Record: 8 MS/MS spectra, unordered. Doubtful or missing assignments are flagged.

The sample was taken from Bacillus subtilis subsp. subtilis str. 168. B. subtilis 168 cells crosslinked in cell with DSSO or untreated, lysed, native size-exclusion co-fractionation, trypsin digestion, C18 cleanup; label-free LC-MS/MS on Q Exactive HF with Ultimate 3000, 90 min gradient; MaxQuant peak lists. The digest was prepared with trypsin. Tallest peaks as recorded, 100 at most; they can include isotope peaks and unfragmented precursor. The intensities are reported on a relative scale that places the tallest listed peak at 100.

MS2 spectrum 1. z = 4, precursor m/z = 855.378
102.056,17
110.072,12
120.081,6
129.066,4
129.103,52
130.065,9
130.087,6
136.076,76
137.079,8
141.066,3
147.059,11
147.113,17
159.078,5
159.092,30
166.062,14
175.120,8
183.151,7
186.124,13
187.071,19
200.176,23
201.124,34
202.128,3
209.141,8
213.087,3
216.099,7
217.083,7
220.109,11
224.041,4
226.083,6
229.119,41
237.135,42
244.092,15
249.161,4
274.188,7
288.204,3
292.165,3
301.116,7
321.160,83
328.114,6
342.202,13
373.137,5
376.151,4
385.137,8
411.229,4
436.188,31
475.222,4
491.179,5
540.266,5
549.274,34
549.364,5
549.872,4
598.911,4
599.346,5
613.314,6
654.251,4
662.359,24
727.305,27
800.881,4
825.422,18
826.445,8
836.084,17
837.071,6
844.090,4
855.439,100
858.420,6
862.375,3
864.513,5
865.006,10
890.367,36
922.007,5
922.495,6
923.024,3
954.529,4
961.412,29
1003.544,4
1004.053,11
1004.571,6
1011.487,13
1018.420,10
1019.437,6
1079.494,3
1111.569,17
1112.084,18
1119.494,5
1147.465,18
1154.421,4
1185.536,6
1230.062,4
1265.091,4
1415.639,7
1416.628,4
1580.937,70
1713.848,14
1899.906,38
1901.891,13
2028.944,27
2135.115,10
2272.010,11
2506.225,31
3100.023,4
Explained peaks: 321.160 = y2, 136.076 = imm Y, 129.103 = y1-H2O, 237.135 = b2, 229.119 = int. ID, 1899.906 = y15, 890.367 = b7, 549.274 = y4, 201.124 = int. ID-CO, 436.188 = y3, 159.092 = imm W, 961.412 = b8, 727.305 = b6, 2028.944 = y16, 662.359 = y5, 187.071 = int. GE, 1147.465 = b10, 825.422 = y6, 147.113 = y1, 102.056 = imm E, 244.092 = int. EN, 1713.848 = y13, 186.124 = int. GK, 342.202 = int. IID, 1011.487 = y7, 110.072 = imm H, 2272.010 = y18, 1018.420 = b9, 137.079 = imm Y M+1, 209.141 = a2, 1415.639 = y10, 301.116 = int. GEN, 216.099 = int. EN-CO, 130.087 = y1-NH3, 226.083 = int. EN-H2O, 1185.536 = y8, 328.114 = int. PDD, 159.078 = int. GE-CO, 491.179 = int. PDDY, 373.137 = int. ENE, 800.881 = y12(2+), 129.066 = int. AG, 1265.091 = y21(2+), 213.087 = int. PD, 202.128 = int. ID-CO M+1, 1079.494 = y17(2+), 862.375 = a7
Candidates:
1. VHPDDYYAGENEEGELGKTEC[+71.0371]WYIIDC[+71.0371]K (prob. 90%)
From protein: Putative mannose-6-phosphate isomerase YvyI (yvyI, P39841)

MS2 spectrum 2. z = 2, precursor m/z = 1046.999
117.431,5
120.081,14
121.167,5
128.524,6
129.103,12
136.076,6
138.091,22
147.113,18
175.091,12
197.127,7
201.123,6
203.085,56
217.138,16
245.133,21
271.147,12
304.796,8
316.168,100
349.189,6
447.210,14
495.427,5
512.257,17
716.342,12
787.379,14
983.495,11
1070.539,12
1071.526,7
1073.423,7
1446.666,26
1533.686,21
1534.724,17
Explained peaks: 316.168 = b3, 203.085 = b2, 1446.666 = y14, 1533.686 = y15, 245.133 = int. ML, 147.113 = y1, 512.257 = y4, 217.138 = int. ML-CO, 120.081 = imm F, 447.210 = b4, 787.379 = y7, 716.342 = y6, 1070.539 = y10, 129.103 = y1-H2O, 175.091 = a2, 983.495 = y9, 197.127 = int. PV, 201.123 = int. LS, 136.076 = imm Y, 349.189 = y3
Candidates:
1. AMLMLSGGFDSPVAGFYAMK (prob. 99%)
PTMs: none; Calculated mass: 2091.9832 Da; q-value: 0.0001; From protein: Probable tRNA sulfurtransferase (thiI, O34595)

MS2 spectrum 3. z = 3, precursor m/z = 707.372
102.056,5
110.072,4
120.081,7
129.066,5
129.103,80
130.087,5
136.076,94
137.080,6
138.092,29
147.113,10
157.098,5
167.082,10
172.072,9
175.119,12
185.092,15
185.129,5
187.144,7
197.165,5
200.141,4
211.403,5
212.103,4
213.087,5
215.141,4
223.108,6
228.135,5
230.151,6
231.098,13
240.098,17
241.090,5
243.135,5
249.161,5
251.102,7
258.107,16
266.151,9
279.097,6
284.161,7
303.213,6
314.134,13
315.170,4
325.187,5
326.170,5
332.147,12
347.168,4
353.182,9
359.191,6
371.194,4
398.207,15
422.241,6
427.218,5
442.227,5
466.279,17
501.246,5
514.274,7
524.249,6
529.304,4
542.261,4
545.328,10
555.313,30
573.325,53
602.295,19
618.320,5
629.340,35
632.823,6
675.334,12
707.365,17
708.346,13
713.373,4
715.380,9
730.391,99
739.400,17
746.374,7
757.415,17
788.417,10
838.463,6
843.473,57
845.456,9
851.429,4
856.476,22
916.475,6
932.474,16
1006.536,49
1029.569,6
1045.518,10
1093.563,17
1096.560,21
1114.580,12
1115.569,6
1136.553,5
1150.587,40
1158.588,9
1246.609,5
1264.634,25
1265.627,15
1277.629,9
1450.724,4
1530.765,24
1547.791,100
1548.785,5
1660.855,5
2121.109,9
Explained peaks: 1547.791 = y13, 730.391 = y5, 136.076 = imm Y, 129.103 = y1-H2O, 843.473 = y6, 573.325 = b5, 1006.536 = y7, 1150.587 = y9, 629.340 = y4, 555.313 = b5-H2O, 1264.634 = y10, 1530.765 = y13-NH3, 856.476 = b8, 1096.560 = b11-H2O, 757.415 = b7, 1093.563 = y8, 739.400 = b7-H2O, 466.279 = y3, 1265.627 = y10 M+1, 185.092 = int. PS, 314.134 = int. TET-H2O, 231.098 = int. TE, 332.147 = int. TET, 1114.580 = b11, 167.082 = int. PS-H2O, 147.113 = y1, 545.328 = a5, 172.072 = int. NG, 1277.629 = b12, 266.151 = int. PSV-H2O, 187.144 = int. TI-CO, 284.161 = int. PSV, 251.102 = int. SY, 746.374 = b14(2+), 514.274 = b10(2+), 223.108 = int. SY-CO, 230.151 = b2, 137.080 = imm Y M+1, 838.463 = b8-H2O, 303.213 = y2, 632.823 = y10(2+), 422.241 = y6(2+), 359.191 = b3, 1548.785 = y13 M+1, 213.087 = int. TE-H2O, 1660.855 = y14, 102.056 = imm E, 157.098 = int. PS-CO, 1246.609 = y10-H2O, 130.087 = y1-NH3, 442.227 = b4-H2O, 542.261 = int. PSVNGS, 713.373 = y5-NH3, 315.170 = y4(2+), 1450.724 = y12, 215.141 = int. TI
Candidates:
1. KTETIPSVNGSYLTYYRK (prob. 99%)
PTMs: none; Calculated mass: 2119.0950 Da; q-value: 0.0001; From protein: scyllo-inositol 2-dehydrogenase (NADP(+)) IolW (iolW, O32223)

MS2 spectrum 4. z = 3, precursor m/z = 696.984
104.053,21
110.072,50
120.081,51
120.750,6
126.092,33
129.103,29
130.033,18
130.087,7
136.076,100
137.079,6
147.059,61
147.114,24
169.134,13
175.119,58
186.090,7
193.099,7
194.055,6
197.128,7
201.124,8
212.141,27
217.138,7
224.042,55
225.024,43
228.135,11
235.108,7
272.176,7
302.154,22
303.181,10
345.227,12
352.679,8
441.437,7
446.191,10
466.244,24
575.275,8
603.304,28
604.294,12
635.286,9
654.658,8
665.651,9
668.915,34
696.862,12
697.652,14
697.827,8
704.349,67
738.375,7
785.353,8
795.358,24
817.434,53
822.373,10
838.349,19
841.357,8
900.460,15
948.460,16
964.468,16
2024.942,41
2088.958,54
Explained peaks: 136.076 = imm Y, 704.349 = y5, 175.119 = y1, 2088.958 = parent, 817.434 = y6, 120.081 = imm F, 110.072 = imm H, 603.304 = y4, 466.244 = y3, 302.154 = y4(2+), 104.053 = imm M, 838.349 = b7, 964.468 = y7, 303.181 = y2, 352.679 = y5(2+), 137.079 = imm Y M+1
Candidates:
1. M[+15.9949]RSENFGC[+71.0371]LM[+15.9949]ITHYQR (prob. 90%)
From protein: Vegetative protein 296 (sufC, P80866)

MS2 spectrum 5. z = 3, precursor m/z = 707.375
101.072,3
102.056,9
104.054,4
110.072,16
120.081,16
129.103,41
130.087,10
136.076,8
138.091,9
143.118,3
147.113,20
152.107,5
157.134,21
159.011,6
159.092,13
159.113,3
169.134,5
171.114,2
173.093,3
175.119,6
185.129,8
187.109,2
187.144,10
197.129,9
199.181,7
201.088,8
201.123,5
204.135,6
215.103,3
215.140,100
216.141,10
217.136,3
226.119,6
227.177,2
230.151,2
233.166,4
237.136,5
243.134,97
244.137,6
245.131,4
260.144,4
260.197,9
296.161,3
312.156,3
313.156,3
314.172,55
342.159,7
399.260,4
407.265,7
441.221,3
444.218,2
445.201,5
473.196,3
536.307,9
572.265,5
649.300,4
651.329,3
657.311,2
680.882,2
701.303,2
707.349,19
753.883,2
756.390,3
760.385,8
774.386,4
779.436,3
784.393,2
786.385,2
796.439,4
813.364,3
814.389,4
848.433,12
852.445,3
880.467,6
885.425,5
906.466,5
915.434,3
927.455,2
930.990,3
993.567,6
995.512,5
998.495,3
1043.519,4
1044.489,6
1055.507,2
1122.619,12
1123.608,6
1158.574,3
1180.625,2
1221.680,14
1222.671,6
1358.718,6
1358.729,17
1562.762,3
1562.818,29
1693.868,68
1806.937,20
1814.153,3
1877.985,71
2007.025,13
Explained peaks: 215.140 = a2, 243.134 = b2, 1877.985 = y16, 1693.868 = y14, 314.172 = b3, 129.103 = y1-H2O, 1562.818 = y13, 157.134 = int. AI-CO, 147.113 = y1, 1806.937 = y15, 1358.729 = y11, 120.081 = imm F, 110.072 = imm H, 1221.680 = y10, 2007.025 = y17, 848.433 = b15-H2O(2+), 1122.619 = y9, 130.087 = y1-NH3, 216.141 = a2 M+1, 102.056 = imm E, 536.307 = y4, 260.197 = y2, 185.129 = int. AI, 201.088 = int. EA, 407.265 = y3, 342.159 = int. GFH, 244.137 = b2 M+1, 880.467 = y7, 993.567 = y8, 204.135 = y3(2+), 995.512 = y17-NH3(2+), 237.136 = int. HV, 104.054 = imm M, 260.144 = y4-NH3(2+), 245.131 = int. IM, 473.196 = int. MGFH, 651.329 = y5, 296.161 = b3-H2O, 441.221 = b8-H2O(2+), 779.436 = y6, 998.495 = b9, 930.990 = y16-NH3(2+), 173.093 = int. EA-CO, 217.136 = int. IM-CO, 784.393 = b14-NH3(2+), 230.151 = int. TK
Candidates:
1. LEAIMGFHVELTKDEFIK (prob. 99%)
PTMs: none; Calculated mass: 2119.1024 Da; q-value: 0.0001; From protein: Pyrimidine-nucleoside phosphorylase (pdp, P39142)

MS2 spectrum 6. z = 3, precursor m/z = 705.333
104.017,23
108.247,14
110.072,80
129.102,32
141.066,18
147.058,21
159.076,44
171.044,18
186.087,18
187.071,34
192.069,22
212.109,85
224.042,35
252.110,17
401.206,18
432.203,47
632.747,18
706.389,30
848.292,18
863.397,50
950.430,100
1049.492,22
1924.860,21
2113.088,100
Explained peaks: 950.430 = y8, 110.072 = imm H, 863.397 = y7, 432.203 = y7(2+), 159.076 = a2, 187.071 = b2, 1049.492 = y9, 186.087 = int. QG, 252.110 = int. HN
Candidates:
1. GEVFLHNMHVSPYEQGNR (prob. 60%)

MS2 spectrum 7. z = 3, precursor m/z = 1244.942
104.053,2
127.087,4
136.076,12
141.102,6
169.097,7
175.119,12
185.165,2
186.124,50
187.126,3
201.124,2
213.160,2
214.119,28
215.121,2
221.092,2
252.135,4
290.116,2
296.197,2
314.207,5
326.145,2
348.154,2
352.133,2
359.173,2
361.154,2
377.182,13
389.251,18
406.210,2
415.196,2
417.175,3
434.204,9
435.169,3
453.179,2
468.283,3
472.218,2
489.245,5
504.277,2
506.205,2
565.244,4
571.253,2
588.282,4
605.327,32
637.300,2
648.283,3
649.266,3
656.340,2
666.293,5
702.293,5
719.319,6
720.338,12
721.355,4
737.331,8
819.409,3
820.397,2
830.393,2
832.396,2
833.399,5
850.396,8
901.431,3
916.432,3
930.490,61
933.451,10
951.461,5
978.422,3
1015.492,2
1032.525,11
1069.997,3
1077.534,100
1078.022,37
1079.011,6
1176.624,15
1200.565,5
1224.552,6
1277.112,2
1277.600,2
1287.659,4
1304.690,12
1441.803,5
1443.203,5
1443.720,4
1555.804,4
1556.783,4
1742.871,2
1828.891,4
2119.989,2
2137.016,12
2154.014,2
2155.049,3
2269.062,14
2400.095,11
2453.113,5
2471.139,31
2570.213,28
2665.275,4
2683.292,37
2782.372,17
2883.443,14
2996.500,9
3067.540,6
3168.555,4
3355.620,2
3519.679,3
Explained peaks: 1077.534 = y18(2+), 930.490 = y8, 186.124 = a2, 2683.292 = y23, 605.327 = y5, 2471.139 = y21, 2570.213 = y22, 214.119 = b2, 389.251 = y3, 2782.372 = y24, 1176.624 = y10, 2269.062 = y19, 2883.443 = y25, 377.182 = b3, 1304.690 = y11, 175.119 = y1, 136.076 = imm Y, 2137.016 = y18-NH3, 1032.525 = b10-H2O, 2400.095 = y20, 933.451 = b9-H2O, 434.204 = b4, 2996.500 = y26, 737.331 = b7, 719.319 = b7-H2O, 3067.540 = y27, 1200.565 = y20(2+), 314.207 = int. LTV, 2453.113 = y21-H2O, 666.293 = b6, 951.461 = b9, 565.244 = b5, 1287.659 = y11-NH3, 1828.891 = y15, 3168.555 = y28, 2665.275 = y23-H2O, 1555.804 = y13, 649.266 = b6-NH3, 417.175 = b4-NH3, 187.126 = a2 M+1, 648.283 = b6-H2O, 3519.679 = y31, 201.124 = int. TV, 832.396 = b8-H2O, 215.121 = b2 M+1, 1277.112 = y22-NH3(2+), 361.154 = int. GMTA, 296.197 = int. LTV-H2O, 104.053 = imm M, 504.277 = y4, 213.160 = int. VI, 221.092 = int. YG, 406.210 = a4, 2154.014 = y18, 185.165 = int. VI-CO, 290.116 = int. GMT, 326.145 = int. PNN, 359.173 = b3-H2O, 352.133 = int. YGM, 453.179 = int. YGMT
Candidates:
1. NVYGMTALTVIVAMDPNNSWNHQVFPIDTDTIR (prob. 99%)
PTMs: none; Calculated mass: 3731.8076 Da; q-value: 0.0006; From protein: Pyridoxine kinase (pdxK, P39610)

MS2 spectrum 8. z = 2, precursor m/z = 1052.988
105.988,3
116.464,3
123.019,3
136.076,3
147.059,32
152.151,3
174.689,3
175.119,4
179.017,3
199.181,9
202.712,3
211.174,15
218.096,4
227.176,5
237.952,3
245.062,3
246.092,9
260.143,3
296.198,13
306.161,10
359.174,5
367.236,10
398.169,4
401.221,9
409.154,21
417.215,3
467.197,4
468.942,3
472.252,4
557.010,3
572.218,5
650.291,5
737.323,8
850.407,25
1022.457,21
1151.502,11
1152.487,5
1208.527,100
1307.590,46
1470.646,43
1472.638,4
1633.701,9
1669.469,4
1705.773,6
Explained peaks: 1208.527 = y11, 1307.590 = y12, 1470.646 = y13, 850.407 = y7, 409.154 = int. C[+71.0371]AY, 1022.457 = y9, 1151.502 = y10, 306.161 = y2, 401.221 = b3, 1633.701 = y14, 199.181 = a2, 246.092 = int. C[+71.0371]A, 737.323 = y6, 650.291 = y5, 572.218 = int. C[+71.0371]AYY, 227.176 = b2, 359.174 = int. LC[+71.0371]A, 218.096 = int. C[+71.0371]A-CO, 175.119 = y1, 398.169 = int. AYY, 136.076 = imm Y
Candidates:
1. LLC[+71.0371]AYYVGEGDISSQEMR (prob. 90%)
From protein: Surfactin synthase subunit 1 (srfAA, P27206)